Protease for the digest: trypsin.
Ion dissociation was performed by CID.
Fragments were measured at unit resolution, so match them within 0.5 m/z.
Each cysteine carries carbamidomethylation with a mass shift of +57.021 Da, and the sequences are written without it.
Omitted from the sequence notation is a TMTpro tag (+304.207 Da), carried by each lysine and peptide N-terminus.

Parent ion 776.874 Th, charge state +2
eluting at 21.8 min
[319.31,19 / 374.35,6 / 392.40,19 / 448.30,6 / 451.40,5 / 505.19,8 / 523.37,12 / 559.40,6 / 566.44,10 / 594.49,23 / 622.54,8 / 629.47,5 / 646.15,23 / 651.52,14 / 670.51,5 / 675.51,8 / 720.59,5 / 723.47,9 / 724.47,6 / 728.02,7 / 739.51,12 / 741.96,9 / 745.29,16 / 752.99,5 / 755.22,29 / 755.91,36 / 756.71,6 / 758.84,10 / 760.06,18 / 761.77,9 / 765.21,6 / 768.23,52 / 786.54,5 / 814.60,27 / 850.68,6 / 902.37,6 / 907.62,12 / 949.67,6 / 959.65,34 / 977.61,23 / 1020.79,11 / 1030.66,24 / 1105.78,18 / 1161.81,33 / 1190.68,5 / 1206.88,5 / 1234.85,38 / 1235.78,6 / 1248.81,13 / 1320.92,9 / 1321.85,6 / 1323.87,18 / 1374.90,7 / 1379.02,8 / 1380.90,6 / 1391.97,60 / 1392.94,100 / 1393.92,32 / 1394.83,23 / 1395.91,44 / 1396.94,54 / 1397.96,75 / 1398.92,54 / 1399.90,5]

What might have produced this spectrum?
SMAGYYQESGR
Est. probability: 99%
Runners-up: none close

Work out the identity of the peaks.
768.23 p-18(2+) | 1234.85 b8 | 959.65 y8 | 1161.81 y10 | 814.60 b5 | 1030.66 y9 | 977.61 b6 | 594.49 b3 | 319.31 y3 | 392.40 b1 | 1105.78 b7 | 651.52 b4 | 523.37 b2 | 739.51 y6 | 566.44 a3 | 448.30 y4 | 1235.78 b8+i | 949.67 a6 | 559.40 y5-17 | 786.54 a5

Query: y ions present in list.
y3, y4, y6, y8, y9 and y10.